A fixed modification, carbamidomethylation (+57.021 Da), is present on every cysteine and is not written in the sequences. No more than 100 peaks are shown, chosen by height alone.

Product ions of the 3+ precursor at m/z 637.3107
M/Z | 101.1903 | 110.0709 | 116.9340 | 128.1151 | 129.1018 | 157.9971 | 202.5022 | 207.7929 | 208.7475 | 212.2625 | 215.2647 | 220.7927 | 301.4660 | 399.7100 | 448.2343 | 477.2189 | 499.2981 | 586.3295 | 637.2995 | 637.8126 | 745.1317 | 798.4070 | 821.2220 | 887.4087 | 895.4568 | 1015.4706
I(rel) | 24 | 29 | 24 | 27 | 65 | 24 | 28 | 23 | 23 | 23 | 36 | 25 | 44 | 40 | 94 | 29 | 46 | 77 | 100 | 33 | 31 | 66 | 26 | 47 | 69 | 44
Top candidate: GAGPGHPGAGGAQPPDSPAGVR, probability 90%
PTMs: none
Theoretical neutral mass: 1908.9191 Da
Error: -4.6 ppm
Matched intensity: 49%
Bond coverage: 6 of 21
Observed mass: 1908.910 Da
Order not fixed by the main ion series: G1-H6, P7-A12, P15-D16, P18-R22
What each peak is: immonium H = 110.0709; y8 2+ = 399.7100; y9 2+ = 448.2343; b6 = 477.2189; y5 = 499.2981; y6 = 586.3295; y8 = 798.4070; b12 = 887.4087; y9 = 895.4568; b13 = 1015.4706

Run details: The specimen is from Sus scrofa domesticus. Proteins were digested with trypsin. The fragmentation method was HCD, and the measurements were made on Q Exactive HF.